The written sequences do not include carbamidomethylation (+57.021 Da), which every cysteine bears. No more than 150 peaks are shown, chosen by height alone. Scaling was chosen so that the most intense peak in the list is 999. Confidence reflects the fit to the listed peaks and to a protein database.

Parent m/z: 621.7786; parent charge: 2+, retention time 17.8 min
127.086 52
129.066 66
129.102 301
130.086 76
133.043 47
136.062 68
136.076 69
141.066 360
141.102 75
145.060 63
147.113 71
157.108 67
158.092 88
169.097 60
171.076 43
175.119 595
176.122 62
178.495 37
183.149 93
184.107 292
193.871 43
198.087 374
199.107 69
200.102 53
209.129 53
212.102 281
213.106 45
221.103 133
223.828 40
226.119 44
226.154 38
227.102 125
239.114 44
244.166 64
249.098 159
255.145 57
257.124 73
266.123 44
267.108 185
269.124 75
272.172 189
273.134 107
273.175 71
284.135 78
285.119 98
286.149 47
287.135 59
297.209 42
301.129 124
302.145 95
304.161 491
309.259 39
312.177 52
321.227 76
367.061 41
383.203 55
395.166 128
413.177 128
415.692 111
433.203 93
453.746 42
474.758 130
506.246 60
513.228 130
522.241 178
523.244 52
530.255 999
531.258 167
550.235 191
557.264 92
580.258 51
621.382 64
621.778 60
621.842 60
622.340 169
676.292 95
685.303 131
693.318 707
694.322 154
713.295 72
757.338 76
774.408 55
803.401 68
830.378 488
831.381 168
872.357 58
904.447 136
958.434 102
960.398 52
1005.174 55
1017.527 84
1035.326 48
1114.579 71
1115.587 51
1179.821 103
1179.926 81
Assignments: 136.076 -> immonium Y; 141.066 -> b2+; 145.060 -> internal-GS; 157.108 -> y1-H2O+; 158.092 -> y1-NH3+; 175.119 -> y1+; 176.122 -> y1+ isotope; 198.087 -> b3+; 199.107 -> internal-PE-CO; 227.102 -> internal-PE; 257.124 -> a4+; 266.123 -> internal-QH; 267.108 -> b4-H2O+; 273.134 -> internal-HY-CO; 285.119 -> b4+; 286.149 -> y2-H2O+; 287.135 -> y2-NH3+; 301.129 -> internal-HY; 304.161 -> y2+; 395.166 -> b5-H2O+; 413.177 -> b5+; 415.692 -> y6++; 433.203 -> y3+; 513.228 -> y4-NH3+; 522.241 -> a6+; 523.244 -> a6+ isotope; 530.255 -> y4+; 531.258 -> y4+ isotope; 550.235 -> b6+; 580.258 -> y10++; 621.778 -> prec++; 676.292 -> y5-NH3+; 685.303 -> a7+; 693.318 -> y5+; 694.322 -> y5+ isotope; 713.295 -> b7+; 830.378 -> y6+; 831.381 -> y6+ isotope; 958.434 -> y7+
Top candidate: [Delta:H(2)C(2)]-GGGSQHYPEER
Est. probability: 0.90
Calculated mass: 1241.5425 Da
Precursor mass error: +0.1 ppm
Backbone bonds with an ion: 10 of 10
Source protein: SAFB-like transcription modulator (SLTM, Q9NWH9)
Location: 941-951
Precursor neutral mass: 1241.543 Da

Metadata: Sample source (organism): Homo sapiens. Recorded for this sample: strain: OCI-AML5; material: cells. Protein digestion was performed with trypsin. How were the spectra acquired? On Q Exactive HF, using HCD.